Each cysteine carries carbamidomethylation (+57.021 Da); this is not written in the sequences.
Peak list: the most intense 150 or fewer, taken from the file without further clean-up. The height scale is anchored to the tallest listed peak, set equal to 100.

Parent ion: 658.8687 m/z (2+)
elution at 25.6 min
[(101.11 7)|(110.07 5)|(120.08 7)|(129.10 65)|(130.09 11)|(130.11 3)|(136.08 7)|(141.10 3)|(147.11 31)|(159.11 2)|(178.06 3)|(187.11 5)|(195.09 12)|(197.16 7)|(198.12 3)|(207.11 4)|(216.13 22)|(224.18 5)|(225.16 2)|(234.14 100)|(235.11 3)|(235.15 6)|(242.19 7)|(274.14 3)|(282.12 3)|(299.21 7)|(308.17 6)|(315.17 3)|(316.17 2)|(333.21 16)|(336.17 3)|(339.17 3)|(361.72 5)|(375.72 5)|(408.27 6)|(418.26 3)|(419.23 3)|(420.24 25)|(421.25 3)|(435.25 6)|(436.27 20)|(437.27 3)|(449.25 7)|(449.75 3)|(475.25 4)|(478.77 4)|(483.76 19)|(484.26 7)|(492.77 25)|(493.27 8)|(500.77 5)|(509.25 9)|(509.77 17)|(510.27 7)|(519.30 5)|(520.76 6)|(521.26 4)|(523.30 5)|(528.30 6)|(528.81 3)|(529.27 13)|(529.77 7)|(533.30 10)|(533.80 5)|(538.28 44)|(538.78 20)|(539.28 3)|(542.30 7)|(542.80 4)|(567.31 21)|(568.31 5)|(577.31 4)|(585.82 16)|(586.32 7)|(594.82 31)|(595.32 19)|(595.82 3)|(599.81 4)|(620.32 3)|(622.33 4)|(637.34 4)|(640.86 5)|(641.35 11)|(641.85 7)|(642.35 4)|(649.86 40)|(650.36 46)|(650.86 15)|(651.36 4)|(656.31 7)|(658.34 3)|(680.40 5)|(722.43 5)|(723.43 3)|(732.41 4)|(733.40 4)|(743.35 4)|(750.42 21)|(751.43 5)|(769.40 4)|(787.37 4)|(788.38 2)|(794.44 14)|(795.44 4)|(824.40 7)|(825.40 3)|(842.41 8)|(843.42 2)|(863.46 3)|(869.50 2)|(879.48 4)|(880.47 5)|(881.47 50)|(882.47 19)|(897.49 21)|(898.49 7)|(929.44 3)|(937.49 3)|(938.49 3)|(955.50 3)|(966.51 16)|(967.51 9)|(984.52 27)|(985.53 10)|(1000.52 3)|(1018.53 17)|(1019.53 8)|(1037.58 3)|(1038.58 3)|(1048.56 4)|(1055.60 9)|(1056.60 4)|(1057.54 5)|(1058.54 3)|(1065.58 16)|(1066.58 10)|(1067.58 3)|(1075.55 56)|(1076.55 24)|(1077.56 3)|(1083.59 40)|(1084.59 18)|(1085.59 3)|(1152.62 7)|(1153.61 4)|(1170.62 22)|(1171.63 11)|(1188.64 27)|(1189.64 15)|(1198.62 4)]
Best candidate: KLGHSNIFSVSK, probability 99%
Modified residues: none
Elemental formula: C59H97N17O17
Monoisotopic mass: 1315.7248 Da
Share of listed intensity explained: 88%
Backbone bonds with an ion: 11 of 11
Neutral mass: 1315.723 Da
Order not shown by the fragments: none
Marked peaks:
101.11  a1
110.07  immonium H
120.08  immonium F
129.10  y1-H2O
130.09  y1-NH3
130.11  y1-H2O+i
147.11  y1
159.11  int. SV-CO
187.11  int. SV
195.09  int. GH
207.11  int. FS-CO
216.13  y2-H2O
224.18  b2-H2O
225.16  b2-NH3
234.14  y2
235.11  int. FS
235.15  y2+i
242.19  b2
274.14  int. SVS
282.12  int. GHS
299.21  b3
308.17  int. LGH
315.17  int. SNI
333.21  y3
375.72  b7^2
408.27  a4
418.26  b4-H2O
420.24  y4
421.25  y4+i
436.27  b4
437.27  b4+i
449.25  b8^2
449.75  b8^2+i
483.76  b9-H2O^2
484.26  b9-H2O^2+i
492.77  b9^2
493.27  b9^2+i
500.77  y9-H2O^2
509.77  y9^2
510.27  y9^2+i
523.30  b5
529.27  y10-H2O^2
529.77  y10-H2O^2+i
533.30  b10-H2O^2
533.80  b10-H2O^2+i
538.28  y10^2
538.78  y10^2+i
539.28  y10^2+2i
542.30  b10^2
542.80  b10^2+i
567.31  y5
568.31  y5+i
577.31  b11-NH3^2
585.82  b11^2
586.32  b11^2+i
594.82  y11^2
595.32  y11^2+i
595.82  y11^2+2i
620.32  b6-NH3
637.34  b6
649.86  precursor-H2O^2
650.36  precursor-NH3^2
650.86  precursor-NH3^2+i
651.36  precursor-NH3^2+2i
680.40  y6
722.43  a7
723.43  a7+i
732.41  b7-H2O
733.40  b7-NH3
750.42  b7
751.43  b7+i
794.44  y7
795.44  y7+i
863.46  y8-H2O
869.50  a8
879.48  b8-H2O
880.47  b8-NH3
881.47  y8
882.47  y8+i
897.49  b8
898.49  b8+i
966.51  b9-H2O
967.51  b9-H2O+i
984.52  b9
985.53  b9+i
1000.52  y9-H2O
1018.53  y9
1019.53  y9+i
1055.60  a10
1056.60  a10+i
1057.54  y10-H2O
1058.54  y10-H2O+i
1065.58  b10-H2O
1066.58  b10-H2O+i
1067.58  b10-H2O+2i
1075.55  y10
1076.55  y10+i
1077.56  y10+2i
1083.59  b10
1084.59  b10+i
1085.59  b10+2i
1152.62  b11-H2O
1153.61  b11-H2O+i
1170.62  b11
1171.63  b11+i
1188.64  y11
1189.64  y11+i

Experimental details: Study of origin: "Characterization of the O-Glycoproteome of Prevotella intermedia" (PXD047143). Sampled organism(s): Prevotella intermedia ATCC 25611 = DSM 20706. Conditions of this sample: strain: ATCC 25611. The proteins had been digested by trypsin. Data were collected on Orbitrap Fusion Lumos.